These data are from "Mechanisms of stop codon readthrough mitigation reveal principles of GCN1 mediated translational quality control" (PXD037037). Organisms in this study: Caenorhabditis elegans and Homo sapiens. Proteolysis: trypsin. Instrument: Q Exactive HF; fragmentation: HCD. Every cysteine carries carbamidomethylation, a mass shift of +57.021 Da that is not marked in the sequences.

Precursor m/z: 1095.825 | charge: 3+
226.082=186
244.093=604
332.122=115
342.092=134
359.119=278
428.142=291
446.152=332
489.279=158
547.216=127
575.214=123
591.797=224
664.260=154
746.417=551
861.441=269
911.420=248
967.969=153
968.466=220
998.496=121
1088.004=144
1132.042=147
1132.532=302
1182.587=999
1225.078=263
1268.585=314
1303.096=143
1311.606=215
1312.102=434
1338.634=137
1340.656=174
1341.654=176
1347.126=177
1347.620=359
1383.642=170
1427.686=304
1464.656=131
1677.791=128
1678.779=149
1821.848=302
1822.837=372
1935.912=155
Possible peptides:
- NEDSFASSGQAQELGSSYSGTPSHDGTVNSLR (secure)
Molecular formula: C134H205N41O56 | Explained intensity: 81% | Cleavages seen: 16 of 31 | Protein match: Major sperm protein (vpr-1, O44782) | Position in protein: 143-174 | Neutral mass: 3284.453 Da
Ion assignments:
y4 489.28
y7 +GTV 746.42
y8 +D 861.44
y9 +H 998.50
y11 +PS 1182.59
y11^2 591.80
y13 +GT 1340.66
y14 +S 1427.69
y16 +SY 1677.79
y18 +GS 1821.85
y18^2 911.42
y19^2 +L 967.97
y22^2 +AQE 1132.04
y26^2 1311.61
y27^2 +A 1347.13
b2 +NE 244.09
b3 +D 359.12
b4 +S 446.15
b6 +FA 664.26
y21-17^2 1088.00
y26-17^2 1303.10
b2-18 226.08
b3-17 342.09
b4-18 428.14
b5-18 575.21
y19^2 isotope 968.47
y26^2 isotope 1312.10
y13 isotope 1341.65
y27^2 isotope 1347.62
y18 isotope 1822.84